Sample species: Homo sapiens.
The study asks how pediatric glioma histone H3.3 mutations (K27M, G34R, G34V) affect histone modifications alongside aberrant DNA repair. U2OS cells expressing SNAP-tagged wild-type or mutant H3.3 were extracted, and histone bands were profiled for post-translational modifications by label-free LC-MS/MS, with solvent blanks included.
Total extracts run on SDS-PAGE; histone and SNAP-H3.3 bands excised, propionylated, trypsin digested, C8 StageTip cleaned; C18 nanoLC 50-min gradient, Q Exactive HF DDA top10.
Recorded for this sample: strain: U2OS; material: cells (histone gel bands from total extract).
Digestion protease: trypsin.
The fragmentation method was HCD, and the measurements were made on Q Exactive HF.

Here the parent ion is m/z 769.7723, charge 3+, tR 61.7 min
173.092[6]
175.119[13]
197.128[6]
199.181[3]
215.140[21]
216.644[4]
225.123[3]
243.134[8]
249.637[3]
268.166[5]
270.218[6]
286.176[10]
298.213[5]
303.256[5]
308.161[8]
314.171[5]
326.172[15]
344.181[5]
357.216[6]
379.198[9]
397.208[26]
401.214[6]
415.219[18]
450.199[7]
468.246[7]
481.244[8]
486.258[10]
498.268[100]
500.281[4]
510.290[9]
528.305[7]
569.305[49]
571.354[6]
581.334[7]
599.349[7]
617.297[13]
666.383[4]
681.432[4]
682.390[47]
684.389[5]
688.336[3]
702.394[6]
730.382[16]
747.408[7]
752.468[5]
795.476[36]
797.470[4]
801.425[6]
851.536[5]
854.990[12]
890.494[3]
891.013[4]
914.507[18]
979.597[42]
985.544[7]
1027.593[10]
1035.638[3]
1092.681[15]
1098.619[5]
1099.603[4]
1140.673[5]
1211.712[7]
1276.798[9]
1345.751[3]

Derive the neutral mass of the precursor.
2306.295 Da. Working: subtract the proton mass 1.00728 from the m/z, then multiply by 3.

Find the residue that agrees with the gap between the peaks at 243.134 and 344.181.
A gap of 101.047 fits threonine (T), residue mass 101.048.

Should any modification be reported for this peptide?
Yes. Present: oxidation on M10, propionylation on K11 and propionylation on K13.

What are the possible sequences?
1. EITALAPSTM[+15.9949]K[+56.0262]IK[+56.0262]IIAPPER, good, 90%

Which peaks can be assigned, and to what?
y(4)+ = 498.268, y(5)+ = 569.305, y(6)+ = 682.390, y(8)+ = 979.597, y(7)+ = 795.476, b(4)-H2O+ = 397.208, a(2)+ = 215.140, b(4)+ = 415.219, int PSTM[+15.9949]K[+56.0262]I = 730.382, b(3)-H2O+ = 326.172, y(9)+ = 1092.681, int PSTM[+15.9949]K[+56.0262] = 617.297, y(1)+ = 175.119, y(14)++ = 854.990, int ITA = 286.176, y(10)+ = 1276.798, b(5)-H2O+ = 510.290, y(4)-NH3+ = 481.244, b(2)+ = 243.134, b(5)+ = 528.305, b(6)-H2O+ = 581.334, int TA = 173.092, int K[+56.0262]I-CO = 270.218, y(3)+ = 401.214, int TALA = 357.216, b(3)+ = 344.181, int ITA-H2O = 268.166, int K[+56.0262]I = 298.213, y(4)++ = 249.637, b(2)-H2O+ = 225.123

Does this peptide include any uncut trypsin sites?
No.

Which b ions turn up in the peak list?
b2, b3, b4 and b5.

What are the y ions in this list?
y1, y3, y4, y5, y6, y7, y8, y9, y10 and y14.